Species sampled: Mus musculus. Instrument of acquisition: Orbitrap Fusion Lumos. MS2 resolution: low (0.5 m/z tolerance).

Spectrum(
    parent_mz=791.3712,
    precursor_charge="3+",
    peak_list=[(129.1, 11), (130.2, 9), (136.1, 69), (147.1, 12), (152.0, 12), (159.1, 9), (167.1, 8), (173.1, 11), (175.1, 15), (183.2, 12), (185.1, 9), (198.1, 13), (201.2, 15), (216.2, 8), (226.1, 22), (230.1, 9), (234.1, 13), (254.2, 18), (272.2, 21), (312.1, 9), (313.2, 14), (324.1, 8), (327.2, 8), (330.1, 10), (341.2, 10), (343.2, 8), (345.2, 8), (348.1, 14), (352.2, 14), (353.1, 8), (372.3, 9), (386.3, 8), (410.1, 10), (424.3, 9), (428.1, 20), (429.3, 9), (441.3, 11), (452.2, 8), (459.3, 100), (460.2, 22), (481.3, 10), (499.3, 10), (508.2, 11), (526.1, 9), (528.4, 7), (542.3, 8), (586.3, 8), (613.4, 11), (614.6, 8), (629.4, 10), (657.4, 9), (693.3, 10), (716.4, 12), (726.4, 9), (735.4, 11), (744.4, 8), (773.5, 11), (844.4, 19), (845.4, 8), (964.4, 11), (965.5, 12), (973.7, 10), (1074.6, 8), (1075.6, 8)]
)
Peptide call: LSAASS(ph)ASSLASAGSAEGASGIPQSK [0.25]; LSAASSAS(ph)SLASAGSAEGASGIPQSK [0.25]; LSAASSASS(ph)LASAGSAEGASGIPQSK [0.20]; LSAAS(ph)SASSLASAGSAEGASGIPQSK [0.15]
Species: Mus musculus; Measured neutral mass: 2371.092 Da
Identified fragments for the leading candidate:
- 129.1: y1-H2O
- 147.1: y1
- 183.2: b2-H2O
- 201.2: b2
- 216.2: y2-H2O
- 234.1: y2
- 254.2: b3-H2O
- 272.2: b3
- 343.2: b4
- 345.2: y3-NH3
- 441.3: y4-H2O
- 459.3: y4
- 460.2: y4 isotope
- 499.3: b6-H3PO4
- 629.4: y6
- 657.4: b8-H3PO4
- 716.4: y7
- 744.4: b9-H3PO4 or b18-H3PO4^2+
- 844.4: y9
- 845.4: y9 isotope